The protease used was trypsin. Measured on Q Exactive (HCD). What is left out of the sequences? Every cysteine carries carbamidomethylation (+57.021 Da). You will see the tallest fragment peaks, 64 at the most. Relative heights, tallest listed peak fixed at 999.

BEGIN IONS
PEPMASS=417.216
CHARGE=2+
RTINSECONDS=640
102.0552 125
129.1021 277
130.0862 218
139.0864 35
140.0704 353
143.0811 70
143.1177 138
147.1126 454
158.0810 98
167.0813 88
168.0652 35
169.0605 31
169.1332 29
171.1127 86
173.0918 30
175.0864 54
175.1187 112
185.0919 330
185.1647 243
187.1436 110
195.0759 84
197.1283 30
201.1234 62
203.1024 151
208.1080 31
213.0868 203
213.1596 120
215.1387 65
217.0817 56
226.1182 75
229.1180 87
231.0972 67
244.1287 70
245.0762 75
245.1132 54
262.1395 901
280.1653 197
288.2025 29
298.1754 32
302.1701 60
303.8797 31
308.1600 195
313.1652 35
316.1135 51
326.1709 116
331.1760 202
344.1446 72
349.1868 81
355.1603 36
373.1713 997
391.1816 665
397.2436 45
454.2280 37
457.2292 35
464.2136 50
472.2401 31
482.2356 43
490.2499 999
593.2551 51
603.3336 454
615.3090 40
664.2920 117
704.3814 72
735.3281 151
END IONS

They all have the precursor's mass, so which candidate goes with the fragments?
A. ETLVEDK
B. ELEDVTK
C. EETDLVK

A
Matched b and y ions by option: 8 for A, 2 for B and 2 for C.

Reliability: 0.99
Ions assigned: 102.0552 -> a1 | 129.1021 -> y1-H2O | 130.0862 -> y1-NH3 | 147.1126 -> y1 | 185.1647 -> LV-CO internal | 187.1436 -> TL-CO internal | 197.1283 -> TL-H2O internal | 201.1234 -> VE-CO internal | 203.1024 -> a2 | 213.0868 -> b2-H2O | 213.1596 -> LV internal | 215.1387 -> TL internal | 217.0817 -> ED-CO internal | 229.1180 -> VE internal | 231.0972 -> b2 | 244.1287 -> y2-H2O | 245.0762 -> ED internal | 245.1132 -> y2-NH3 | 262.1395 -> y2 | 302.1701 -> y5++ | 326.1709 -> b3-H2O | 344.1446 -> VED internal | 373.1713 -> y3-H2O | 391.1816 -> y3 | 457.2292 -> LVED internal | 472.2401 -> y4-H2O | 490.2499 -> y4 | 603.3336 -> y5 | 704.3814 -> y6